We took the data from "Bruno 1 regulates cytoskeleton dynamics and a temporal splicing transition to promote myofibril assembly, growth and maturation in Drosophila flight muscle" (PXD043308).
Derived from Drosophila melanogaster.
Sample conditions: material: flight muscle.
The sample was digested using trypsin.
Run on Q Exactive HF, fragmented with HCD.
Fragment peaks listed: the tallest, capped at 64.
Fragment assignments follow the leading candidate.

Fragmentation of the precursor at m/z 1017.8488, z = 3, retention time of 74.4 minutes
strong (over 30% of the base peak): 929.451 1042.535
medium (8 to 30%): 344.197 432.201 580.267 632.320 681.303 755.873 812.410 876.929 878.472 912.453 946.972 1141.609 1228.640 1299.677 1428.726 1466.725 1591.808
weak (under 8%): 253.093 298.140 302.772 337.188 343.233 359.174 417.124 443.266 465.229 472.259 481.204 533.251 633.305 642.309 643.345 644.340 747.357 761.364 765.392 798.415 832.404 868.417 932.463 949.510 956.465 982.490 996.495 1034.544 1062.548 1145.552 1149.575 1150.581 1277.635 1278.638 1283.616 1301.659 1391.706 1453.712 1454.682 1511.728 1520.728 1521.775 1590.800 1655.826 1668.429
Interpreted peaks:
- 432.20: y3 +PC(+57.02)R
- 533.25: y4 +T
- 632.32: y5 +V
- 761.36: y6 +E
- 832.40: y7 +A
- 929.45: y8 +P
- 465.23: y8++
- 1042.54: y9 +L
- 1141.61: y10 +V
- 1228.64: y11 +S
- 1299.68: y12 +A
- 1428.73: y13 +E
- 1655.83: y16 +GGL
- 253.09: b2 +HD
- 481.20: b4 +DL
- 580.27: b5 +V
- 765.39: b6 +K(+57.02)
- 878.47: b7 +L
- 949.51: b8 +A
- 1283.62: b11 +C(+57.02)SS
- 642.31: b11++
- 1453.71: b13 +LG
- 755.87: b14++ +G
- 812.41: b15++ +L
- 876.93: b16++ +E
- 912.45: b17++ +A
- 1277.64: y24-NH3++
- 1391.71: y26-NH3++
- 633.31: b11-H2O++
- 747.36: b14-NH3++
- 868.42: b16-NH3++
- 946.97: b18-H2O++
- 996.50: b19-H2O++
- 1301.66: b25-H2O++
- 298.14: PAE internal
Putative peptide: HDDLVK(+57.02)LAC(+57.02)SSLGGLEASVLPAEVTPC(+57.02)R
Estimated confidence: 90%
Mods: carbamidomethylation on K6, carbamidomethylation on C9 and carbamidomethylation on C27 | Chemical formula: C129H215N37O44S2 | Theoretical neutral mass: 3050.5165 Da | Explained intensity: 75% | Backbone bonds with an ion: 21 of 27 | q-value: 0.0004 | Protein: Mitochondrial-processing peptidase subunit beta (UQCR-C1, Q9VFF0) | Neutral mass: 3050.525 Da